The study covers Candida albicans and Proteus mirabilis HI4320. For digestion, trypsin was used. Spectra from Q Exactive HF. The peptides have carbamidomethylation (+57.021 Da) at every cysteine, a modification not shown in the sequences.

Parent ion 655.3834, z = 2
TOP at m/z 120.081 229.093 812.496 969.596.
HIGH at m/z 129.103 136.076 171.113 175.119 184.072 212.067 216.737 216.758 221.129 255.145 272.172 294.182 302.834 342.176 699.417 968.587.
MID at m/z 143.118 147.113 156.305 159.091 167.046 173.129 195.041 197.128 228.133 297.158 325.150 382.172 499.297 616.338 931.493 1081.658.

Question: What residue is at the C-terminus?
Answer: That is arginine (R).

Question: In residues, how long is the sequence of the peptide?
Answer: Number of residues: 12.

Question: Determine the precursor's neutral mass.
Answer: It is 1308.752 Da, since (m/z − 1.00728) × 2 gives that value.

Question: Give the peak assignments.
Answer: 175.119 [y1 +R]; 272.172 [y2 +P]; 499.297 [y4 +NL]; 699.417 [y6 +SL]; 812.496 [y7 +I]; 968.587 [y9 +GV]; 1081.658 [y10 +L]; 229.093 [b2 +NN]; 342.176 [b3 +L]; 255.145 [y2-17]; 212.067 [b2-17]; 325.150 [b3-17]; 382.172 [b4-17]; 143.118 [internal-LG-28]; 171.113 [internal-LG]; 228.133 [internal-NL]; 969.596 [y9 13C]

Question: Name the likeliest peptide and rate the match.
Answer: {"NNLGVISLNLPR": 0.99}

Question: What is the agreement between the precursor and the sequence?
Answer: Error in ppm: +0.7 (calculated m/z 655.3830).

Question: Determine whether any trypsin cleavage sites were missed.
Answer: The peptide contains none.

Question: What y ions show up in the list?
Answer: y1, y2, y4, y6, y7, y9 and y10.